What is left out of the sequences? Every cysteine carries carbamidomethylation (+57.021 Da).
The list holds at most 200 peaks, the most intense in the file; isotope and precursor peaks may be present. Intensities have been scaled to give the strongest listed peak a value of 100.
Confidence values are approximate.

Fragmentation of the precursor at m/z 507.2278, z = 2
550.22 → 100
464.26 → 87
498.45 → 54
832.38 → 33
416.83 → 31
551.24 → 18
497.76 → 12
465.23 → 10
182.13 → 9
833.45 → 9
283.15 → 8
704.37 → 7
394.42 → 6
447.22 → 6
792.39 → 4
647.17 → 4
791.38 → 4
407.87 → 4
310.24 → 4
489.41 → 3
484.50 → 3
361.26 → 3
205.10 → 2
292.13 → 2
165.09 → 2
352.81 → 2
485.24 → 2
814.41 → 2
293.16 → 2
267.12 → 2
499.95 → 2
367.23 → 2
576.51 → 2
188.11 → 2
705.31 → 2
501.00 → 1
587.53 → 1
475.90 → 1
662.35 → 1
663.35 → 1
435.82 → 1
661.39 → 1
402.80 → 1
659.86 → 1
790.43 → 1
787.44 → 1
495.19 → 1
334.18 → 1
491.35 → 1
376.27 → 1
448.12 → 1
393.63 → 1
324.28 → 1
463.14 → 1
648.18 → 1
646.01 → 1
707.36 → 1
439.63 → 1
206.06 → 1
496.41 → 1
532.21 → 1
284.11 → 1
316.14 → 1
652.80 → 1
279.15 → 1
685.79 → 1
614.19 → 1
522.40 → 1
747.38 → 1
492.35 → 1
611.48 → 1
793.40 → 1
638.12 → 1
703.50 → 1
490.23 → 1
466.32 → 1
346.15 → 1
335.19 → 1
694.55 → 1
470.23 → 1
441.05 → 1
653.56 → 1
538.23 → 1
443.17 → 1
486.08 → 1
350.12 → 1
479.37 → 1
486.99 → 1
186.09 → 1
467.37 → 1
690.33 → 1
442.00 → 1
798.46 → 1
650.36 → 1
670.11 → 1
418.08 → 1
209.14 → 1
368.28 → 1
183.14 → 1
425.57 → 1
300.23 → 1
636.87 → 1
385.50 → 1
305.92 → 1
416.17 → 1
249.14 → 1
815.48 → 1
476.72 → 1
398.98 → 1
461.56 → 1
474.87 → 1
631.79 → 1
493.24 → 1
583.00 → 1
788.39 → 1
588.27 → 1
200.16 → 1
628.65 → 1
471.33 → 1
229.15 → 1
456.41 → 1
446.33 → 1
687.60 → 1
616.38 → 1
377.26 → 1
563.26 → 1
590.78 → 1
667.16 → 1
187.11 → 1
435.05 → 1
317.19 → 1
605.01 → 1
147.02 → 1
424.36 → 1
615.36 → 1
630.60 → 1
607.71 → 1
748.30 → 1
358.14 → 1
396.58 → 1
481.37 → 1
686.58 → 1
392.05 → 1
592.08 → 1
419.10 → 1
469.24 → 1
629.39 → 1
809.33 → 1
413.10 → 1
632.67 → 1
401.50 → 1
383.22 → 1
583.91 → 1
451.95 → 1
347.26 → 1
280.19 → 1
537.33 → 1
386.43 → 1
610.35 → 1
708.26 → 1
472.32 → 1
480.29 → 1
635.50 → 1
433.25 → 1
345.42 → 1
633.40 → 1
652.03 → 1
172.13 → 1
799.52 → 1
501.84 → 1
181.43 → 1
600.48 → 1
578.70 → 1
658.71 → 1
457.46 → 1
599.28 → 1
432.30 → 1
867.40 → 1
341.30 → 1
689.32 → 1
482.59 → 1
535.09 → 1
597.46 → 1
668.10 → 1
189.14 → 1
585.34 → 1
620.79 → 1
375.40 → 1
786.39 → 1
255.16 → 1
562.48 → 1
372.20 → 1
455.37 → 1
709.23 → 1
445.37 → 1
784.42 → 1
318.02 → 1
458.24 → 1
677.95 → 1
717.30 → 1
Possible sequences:
1. HEPWPGQY: 99%
Precursor mass error: +0.8 ppm
Intensity explained: 72%
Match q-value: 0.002
Species: Homo sapiens
Precursor neutral mass: 1012.441 Da
Assignments: 165.09 (y(1)-17); 182.13 (y(1)); 292.13 (y(2)-18); 310.24 (y(2)); 416.83 (b(7)(2+)); 447.22 (y(4)-17); 448.12 (y(4)-17 13C); 464.26 (y(4)); 465.23 (y(4) 13C); 498.45 (precursor-18(2+)); 550.22 (b(4)); 551.24 (b(4) 13C); 704.37 (b(6)); 705.31 (b(6) 13C); 814.41 (b(7)-18); 815.48 (b(7)-18 13C); 832.38 (b(7)); 833.45 (b(7) 13C)

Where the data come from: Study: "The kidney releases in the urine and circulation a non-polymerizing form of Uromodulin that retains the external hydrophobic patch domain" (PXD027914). The sample material stems from Homo sapiens. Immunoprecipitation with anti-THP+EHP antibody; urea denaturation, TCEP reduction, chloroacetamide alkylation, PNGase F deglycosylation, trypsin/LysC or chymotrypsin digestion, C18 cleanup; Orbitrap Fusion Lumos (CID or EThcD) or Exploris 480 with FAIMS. The sample: method: Orbitrap Fusion Lumos, chymotrypsin digest, CID. Digest: chymotrypsin. The data were collected using CID fragmentation. Fragment tolerance: 0.5 m/z.